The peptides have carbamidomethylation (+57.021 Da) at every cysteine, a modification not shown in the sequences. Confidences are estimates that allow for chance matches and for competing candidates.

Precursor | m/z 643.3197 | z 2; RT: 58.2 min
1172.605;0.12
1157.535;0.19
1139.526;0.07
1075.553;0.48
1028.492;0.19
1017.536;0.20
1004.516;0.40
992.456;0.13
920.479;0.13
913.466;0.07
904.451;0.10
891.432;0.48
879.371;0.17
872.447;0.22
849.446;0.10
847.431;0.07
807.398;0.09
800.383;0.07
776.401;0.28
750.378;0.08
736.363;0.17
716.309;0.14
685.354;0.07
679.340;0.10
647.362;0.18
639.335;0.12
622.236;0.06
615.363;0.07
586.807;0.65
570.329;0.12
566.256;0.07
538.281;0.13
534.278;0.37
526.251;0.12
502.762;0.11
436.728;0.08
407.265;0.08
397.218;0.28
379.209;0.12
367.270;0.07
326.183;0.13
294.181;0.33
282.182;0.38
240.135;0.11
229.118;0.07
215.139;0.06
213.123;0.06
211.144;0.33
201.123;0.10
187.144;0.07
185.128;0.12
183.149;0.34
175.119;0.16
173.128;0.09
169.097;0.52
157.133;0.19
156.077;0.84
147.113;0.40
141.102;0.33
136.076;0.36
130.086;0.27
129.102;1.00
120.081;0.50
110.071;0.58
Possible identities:
  KEDLDDYLFK (almost certain)
Molecular formula: C59H88N12O20
Monoisotopic mass: 1284.6238 Da
Mass error: +0.8 ppm
Intensity explained: 30%
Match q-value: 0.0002
Neutral mass: 1284.625 Da
What each peak is:
Imm-F: 120.08
y1-H2O: 129.10
y1-NH3: 130.09
Imm-Y: 136.08
y1: 147.11
b2-H2O: 240.14
y2: 294.18
y3: 407.27
y4: 570.33
y5: 685.35
b6: 716.31
y6: 800.38
b7: 879.37
y7: 913.47
b8: 992.46
y8: 1028.49
b9: 1139.53
y9: 1157.54

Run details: Digestion: trypsin. The instrument was Orbitrap Exploris 480, and the fragmentation method was HCD.